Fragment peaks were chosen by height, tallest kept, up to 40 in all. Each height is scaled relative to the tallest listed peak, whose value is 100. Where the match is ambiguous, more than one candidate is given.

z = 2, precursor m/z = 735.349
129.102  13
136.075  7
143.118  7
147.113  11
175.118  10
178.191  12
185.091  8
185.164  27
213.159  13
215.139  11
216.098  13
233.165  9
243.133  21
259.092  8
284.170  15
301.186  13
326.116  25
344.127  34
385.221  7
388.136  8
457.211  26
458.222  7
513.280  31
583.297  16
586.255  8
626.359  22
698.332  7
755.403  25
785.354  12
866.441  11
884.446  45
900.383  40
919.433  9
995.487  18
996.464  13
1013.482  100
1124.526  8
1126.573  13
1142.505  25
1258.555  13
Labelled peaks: 1013.482 (y9+) | 884.446 (y8+) | 344.127 (b3+) | 513.280 (y5+) | 457.211 (b4+) | 755.403 (y7+) | 326.116 (b3-H2O+) | 626.359 (y6+) | 243.133 (LE internal) | 995.487 (y9-H2O+) | 284.170 (y2+) | 129.102 (y1-H2O+) | 996.464 (y9-NH3+) | 1126.573 (y10+) | 147.113 (y1+) | 215.139 (LE-CO internal) | 866.441 (y8-H2O+) | 259.092 (EE internal) | 388.136 (EEE internal) | 586.255 (b5+) | 385.221 (y3+)
Proposed sequence: C(pyrocam)SLLEEELGATHK
Assignment confidence: 70%
Not ruled out: something else (30%)

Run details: The sample derives from Homo sapiens. RPE pellets freeze/thawed, differential centrifugation to organelle-enriched fraction; surfactant cocktail extraction, precipitation, on-pellet tryptic digestion; nano-LC (65 cm C18, 180 min) Orbitrap Fusion Lumos DDA, HCD, 240k MS1 (IonStar label-free). The sample: material: retinal pigment epithelium, organelle-enriched fraction; clinical group: early AMD (Minnesota Grading System stage 2). The protein sample was treated with trypsin for digestion. Measurements were performed with Orbitrap Fusion Lumos as the instrument.